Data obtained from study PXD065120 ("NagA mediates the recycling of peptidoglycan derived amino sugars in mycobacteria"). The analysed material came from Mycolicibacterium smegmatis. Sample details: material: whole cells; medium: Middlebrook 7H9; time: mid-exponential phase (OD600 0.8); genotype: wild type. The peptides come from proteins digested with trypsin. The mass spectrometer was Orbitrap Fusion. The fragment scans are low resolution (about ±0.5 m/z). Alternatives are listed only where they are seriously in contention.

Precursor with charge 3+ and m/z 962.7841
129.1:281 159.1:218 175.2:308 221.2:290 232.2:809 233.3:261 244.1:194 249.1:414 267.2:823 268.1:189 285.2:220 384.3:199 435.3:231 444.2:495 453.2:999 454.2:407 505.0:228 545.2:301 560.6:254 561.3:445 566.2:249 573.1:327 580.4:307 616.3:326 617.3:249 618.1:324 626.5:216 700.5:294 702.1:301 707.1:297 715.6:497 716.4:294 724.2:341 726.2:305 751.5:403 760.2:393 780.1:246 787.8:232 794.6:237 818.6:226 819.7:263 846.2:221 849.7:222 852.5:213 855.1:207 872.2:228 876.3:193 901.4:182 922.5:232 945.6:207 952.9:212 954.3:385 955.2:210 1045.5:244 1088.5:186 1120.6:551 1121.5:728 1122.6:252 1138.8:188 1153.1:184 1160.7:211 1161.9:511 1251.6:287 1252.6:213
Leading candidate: EHWLPAHFTGDSSAVMPGNHVATPDGR, 0.99
Mods: none
Precursor error: +0.0 ppm
Matched intensity: 37%
Bond coverage: 12 of 26
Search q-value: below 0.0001
Marked peaks:
* 453.2 = b3
* 267.2 = b2
* 232.2 = y2
* 1120.6 = y11
* 715.6 = y7
* 444.2 = y4
* 454.2 = b3 M+1
* 616.3 = y6
* 175.2 = y1
* 545.2 = y5
* 716.4 = y7 M+1
* 1251.6 = y12
* 566.2 = b4
* 818.6 = b15²⁺
* 159.1 = immonium W
* 626.5 = y12²⁺
* 852.5 = y8
* 1252.6 = y12 M+1